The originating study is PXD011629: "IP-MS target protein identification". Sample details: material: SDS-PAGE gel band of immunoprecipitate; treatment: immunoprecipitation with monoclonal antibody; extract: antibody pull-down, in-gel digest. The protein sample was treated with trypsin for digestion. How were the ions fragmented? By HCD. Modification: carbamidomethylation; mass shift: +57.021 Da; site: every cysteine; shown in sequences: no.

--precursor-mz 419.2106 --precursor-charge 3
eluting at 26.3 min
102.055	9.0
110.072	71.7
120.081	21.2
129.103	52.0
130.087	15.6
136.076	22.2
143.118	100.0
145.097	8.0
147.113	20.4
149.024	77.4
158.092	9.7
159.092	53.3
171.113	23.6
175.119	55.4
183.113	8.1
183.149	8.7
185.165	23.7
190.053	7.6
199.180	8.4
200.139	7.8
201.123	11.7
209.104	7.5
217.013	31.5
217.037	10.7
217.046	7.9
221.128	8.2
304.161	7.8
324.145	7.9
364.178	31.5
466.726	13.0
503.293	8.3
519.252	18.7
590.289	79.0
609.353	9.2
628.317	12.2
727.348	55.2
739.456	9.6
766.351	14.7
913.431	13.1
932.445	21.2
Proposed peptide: AVATWHANTER - 0.99
PTMs: none | Molecular formula: C54H82N18O17 | Calculated mass: 1254.6105 Da | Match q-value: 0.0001 | Measured neutral mass: 1254.610 Da | Stretches of unproven order: A1-V2, A3-T4, N8-T9
Labelled peaks:
102.055,immonium E
110.072,immonium H
143.118,a2
158.092,y1-NH3
159.092,immonium W
171.113,b2
175.119,y1
209.104,internal-HA
304.161,y2
324.145,internal-WH
364.178,y6 2+
519.252,y4
590.289,y5
628.317,prec 2+
727.348,y6
913.431,y7